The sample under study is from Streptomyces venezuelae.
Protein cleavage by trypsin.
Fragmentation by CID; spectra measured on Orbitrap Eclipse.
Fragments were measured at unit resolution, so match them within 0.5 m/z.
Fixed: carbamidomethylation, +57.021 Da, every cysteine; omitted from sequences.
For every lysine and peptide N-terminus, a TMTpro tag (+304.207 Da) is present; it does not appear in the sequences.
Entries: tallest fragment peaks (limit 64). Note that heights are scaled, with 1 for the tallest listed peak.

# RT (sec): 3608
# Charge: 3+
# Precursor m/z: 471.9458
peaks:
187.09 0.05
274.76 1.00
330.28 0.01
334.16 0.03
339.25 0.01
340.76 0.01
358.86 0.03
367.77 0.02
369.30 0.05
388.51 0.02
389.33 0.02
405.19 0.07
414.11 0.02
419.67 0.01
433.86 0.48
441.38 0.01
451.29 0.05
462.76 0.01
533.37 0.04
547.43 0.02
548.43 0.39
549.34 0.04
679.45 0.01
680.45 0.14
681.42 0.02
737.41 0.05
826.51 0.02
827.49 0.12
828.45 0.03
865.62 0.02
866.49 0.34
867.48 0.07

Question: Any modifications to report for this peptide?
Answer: No, nothing to report.

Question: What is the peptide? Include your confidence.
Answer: EVFGEPK
Confidence in the match: 99%
Could also be: none

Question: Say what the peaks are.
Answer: 274.76: y2++, 358.86: y4-H2O++, 367.77: y4++, 369.30: b4++, 433.86: b5++, 451.29: y1+, 533.37: b2+, 548.43: y2+, 549.34: y2+ iso1, 680.45: b3+, 681.42: b3+ iso1, 737.41: b4+, 866.49: b5+, 867.48: b5+ iso1

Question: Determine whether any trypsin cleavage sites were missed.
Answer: Zero missed sites.

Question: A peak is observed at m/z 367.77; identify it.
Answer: Peak m/z 367.77 -> y4++: the last 4 residues (GEPK), charge 2+.

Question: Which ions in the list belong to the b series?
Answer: b2, b3, b4 and b5.